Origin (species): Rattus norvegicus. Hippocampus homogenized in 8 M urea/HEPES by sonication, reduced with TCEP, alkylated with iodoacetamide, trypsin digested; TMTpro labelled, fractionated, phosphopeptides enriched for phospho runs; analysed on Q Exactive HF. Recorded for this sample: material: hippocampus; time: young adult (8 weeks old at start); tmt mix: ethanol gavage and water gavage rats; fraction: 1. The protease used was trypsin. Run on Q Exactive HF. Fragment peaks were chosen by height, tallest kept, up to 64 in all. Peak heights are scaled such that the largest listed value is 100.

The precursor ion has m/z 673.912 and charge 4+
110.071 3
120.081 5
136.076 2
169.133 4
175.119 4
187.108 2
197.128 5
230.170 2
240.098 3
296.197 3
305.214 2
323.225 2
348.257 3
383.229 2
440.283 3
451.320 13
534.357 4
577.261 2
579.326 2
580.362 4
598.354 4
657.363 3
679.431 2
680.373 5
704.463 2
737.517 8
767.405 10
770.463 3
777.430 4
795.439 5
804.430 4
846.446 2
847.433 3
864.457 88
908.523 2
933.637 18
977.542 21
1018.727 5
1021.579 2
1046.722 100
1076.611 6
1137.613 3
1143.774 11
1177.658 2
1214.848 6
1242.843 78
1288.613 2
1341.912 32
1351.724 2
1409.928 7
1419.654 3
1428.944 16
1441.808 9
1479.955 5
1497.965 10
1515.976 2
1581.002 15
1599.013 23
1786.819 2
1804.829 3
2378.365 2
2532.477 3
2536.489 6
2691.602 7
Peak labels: {"y1": 175.119, "y4": 579.326, "y5": 680.373, "y6": 767.405, "y7": 864.457, "y8": 977.542, "y9": 1076.611, "y10": 1177.658, "y12": 1351.724, "b1": 737.517, "b3": 933.637, "b4": 1046.722, "b5": 1143.774, "b6": 1242.843, "b7": 1341.912, "b8": 1428.944, "b9": 1515.976, "y7-18": 846.446, "y7-17": 847.433, "b9-18": 1497.965, "b10-18": 1599.013, "a4": 1018.727, "a6": 1214.848, "int(PV-28)": 169.133, "int(VS)": 187.108, "int(PV)": 197.128, "int(PVV)": 296.197, "int(PVVS)": 383.229, "int(PSTYQ)": 577.261, "immonium Y": 136.076, "intact tag": 305.214}
Candidate sequences:
1. [TMTpro]-K[TMTpro]PVIPVVSSTVLPSTYQIR - 0.99
PTMs: a TMTpro tag on the N-terminus and a TMTpro tag on K1
Chemical formula: C112[13C]14H212N26[15N]4O33
From protein: Phosphoinositide 3-kinase regulatory subunit 4 (Pik3r4, P0C0R5)
Protein positions: 918-936
Species: Rattus norvegicus
Order not fixed by the main ion series: P2-V3, Y16-I18